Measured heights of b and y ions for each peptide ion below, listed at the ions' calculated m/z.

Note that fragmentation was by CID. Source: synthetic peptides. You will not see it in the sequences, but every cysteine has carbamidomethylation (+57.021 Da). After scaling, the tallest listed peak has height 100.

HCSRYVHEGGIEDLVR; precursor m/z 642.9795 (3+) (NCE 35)
{1124.569, 6} y10
{1069.463, 3} b8
{987.511, 30} y9
{940.421, 10} b7
{895.436, 100} y15(2+)
{876.910, 26} b15(2+)
{858.468, 56} y8
{827.376, 26} b14(2+)
{815.421, 57} y14(2+)
{803.362, 26} b6
{801.446, 17} y7
{771.905, 12} y13(2+)
{770.833, 57} b13(2+)
{744.425, 8} y6
{713.320, 10} b12(2+)
{704.293, 3} b5
{693.854, 5} y12(2+)
{648.799, 7} b11(2+)
{631.341, 71} y5
{612.323, 5} y11(2+)
{592.257, 16} b10(2+)
{563.746, 28} b9(2+)
{562.788, 20} y10(2+)
{541.230, 7} b4
{535.235, 51} b8(2+)
{502.298, 12} y4
{494.259, 2} y9(2+)
{470.714, 40} b7(2+)
{429.738, 3} y8(2+)
{402.185, 8} b6(2+)
{401.227, 2} y7(2+)
{387.271, 27} y3
{385.129, 3} b3
{352.650, 5} b5(2+)
{316.174, 1} y5(2+)
{298.097, 10} b2
{274.187, 3} y2
{251.653, 2} y4(2+)

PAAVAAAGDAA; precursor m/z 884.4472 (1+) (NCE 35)
{795.400, 100} b10
{724.362, 88} b9
{716.357, 3} y9
{645.320, 4} y8
{609.336, 15} b8
{552.314, 38} b7
{546.252, 9} y7
{481.277, 26} b6
{475.215, 6} y6
{410.240, 13} b5
{404.178, 2} y5
{339.203, 6} b4

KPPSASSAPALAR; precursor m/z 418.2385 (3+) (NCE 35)
{726.378, 34} b8
{655.341, 6} b7
{598.367, 14} y6
{568.309, 1} b6
{527.330, 97} y5
{504.280, 3} b11(2+)
{481.277, 1} b5
{447.738, 5} b10(2+)
{430.277, 6} y4
{412.219, 2} b9(2+)
{363.693, 80} b8(2+)
{359.240, 7} y3
{343.203, 1} y7(2+)
{328.174, 2} b7(2+)
{299.687, 4} y6(2+)
{284.658, 1} b6(2+)
{264.169, 100} y5(2+)
{246.156, 2} y2